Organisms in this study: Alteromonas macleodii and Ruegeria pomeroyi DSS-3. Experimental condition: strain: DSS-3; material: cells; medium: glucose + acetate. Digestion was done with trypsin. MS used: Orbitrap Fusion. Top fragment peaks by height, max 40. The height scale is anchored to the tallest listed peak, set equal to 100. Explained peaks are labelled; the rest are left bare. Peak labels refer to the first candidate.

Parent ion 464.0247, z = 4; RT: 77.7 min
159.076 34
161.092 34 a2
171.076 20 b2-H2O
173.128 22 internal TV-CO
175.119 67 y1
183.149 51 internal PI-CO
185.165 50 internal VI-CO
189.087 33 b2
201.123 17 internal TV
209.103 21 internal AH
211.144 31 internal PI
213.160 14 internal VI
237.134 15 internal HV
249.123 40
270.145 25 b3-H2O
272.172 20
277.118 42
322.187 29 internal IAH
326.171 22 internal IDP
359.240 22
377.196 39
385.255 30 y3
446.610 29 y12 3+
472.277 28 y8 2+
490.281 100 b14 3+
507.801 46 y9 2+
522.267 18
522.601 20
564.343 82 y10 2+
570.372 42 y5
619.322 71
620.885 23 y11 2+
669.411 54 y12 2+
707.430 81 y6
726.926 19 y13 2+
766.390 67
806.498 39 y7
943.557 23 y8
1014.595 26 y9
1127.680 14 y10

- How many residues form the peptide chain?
  Residue count: 17.

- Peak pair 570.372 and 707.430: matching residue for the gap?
  The interval measures 137.058 and matches histidine (H), residue mass 137.059.

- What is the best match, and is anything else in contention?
  STVIDPIIAHVHGKPIR
Probability correct: 0.99

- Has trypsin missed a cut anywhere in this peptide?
  No missed cleavages.

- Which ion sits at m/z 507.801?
  Peak at m/z 507.801, assigned y9 2+: the last 9 residues (AHVHGKPIR), charge 2+.

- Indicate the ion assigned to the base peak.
  You are looking at b14 3+ at m/z 490.281, which corresponds to the first 14 residues (STVIDPIIAHVHGK), charge 3+.